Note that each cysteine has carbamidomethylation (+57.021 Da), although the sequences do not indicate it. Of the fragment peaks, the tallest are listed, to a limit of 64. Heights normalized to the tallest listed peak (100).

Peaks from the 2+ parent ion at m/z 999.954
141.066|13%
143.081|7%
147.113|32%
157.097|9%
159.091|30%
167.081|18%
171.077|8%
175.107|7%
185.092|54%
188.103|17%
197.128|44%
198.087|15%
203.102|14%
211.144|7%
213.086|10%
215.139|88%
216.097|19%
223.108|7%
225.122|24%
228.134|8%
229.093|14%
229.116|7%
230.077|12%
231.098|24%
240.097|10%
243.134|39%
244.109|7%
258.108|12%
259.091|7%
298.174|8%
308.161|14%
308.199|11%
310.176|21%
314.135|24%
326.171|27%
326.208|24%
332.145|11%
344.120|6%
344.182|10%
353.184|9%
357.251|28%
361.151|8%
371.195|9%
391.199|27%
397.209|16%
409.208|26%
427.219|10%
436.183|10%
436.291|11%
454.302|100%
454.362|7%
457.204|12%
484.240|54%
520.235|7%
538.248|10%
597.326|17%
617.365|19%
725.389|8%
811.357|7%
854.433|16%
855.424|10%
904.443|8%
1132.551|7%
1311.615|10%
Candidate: NTYGWSSALDGDDYPPLK 90%
Modified residues: none
Theoretical neutral mass: 1997.9007 Da
Assigned peaks: 147.11 is y1 | 159.09 is imm(W) | 188.10 is a2 | 198.09 is b2-H2O | 216.10 is b2 | 308.20 is int(PPL) | 357.25 is y3 | 361.15 is b3-H2O | 436.18 is b4 | 436.29 is y4-H2O | 454.30 is y4 | 617.37 is y5 | 904.44 is y8 | 1132.55 is y10
Probably mixed in: ELTTEIDNNIEQISSYK, charge 2, m/z 998.99; its peaks: 243.13 is b2 | 310.18 is y2 | 344.18 is b3 | 397.21 is y3 | 484.24 is y4 | 597.33 is y5

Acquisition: Protease used: trypsin. The peptide ions were fragmented by HCD.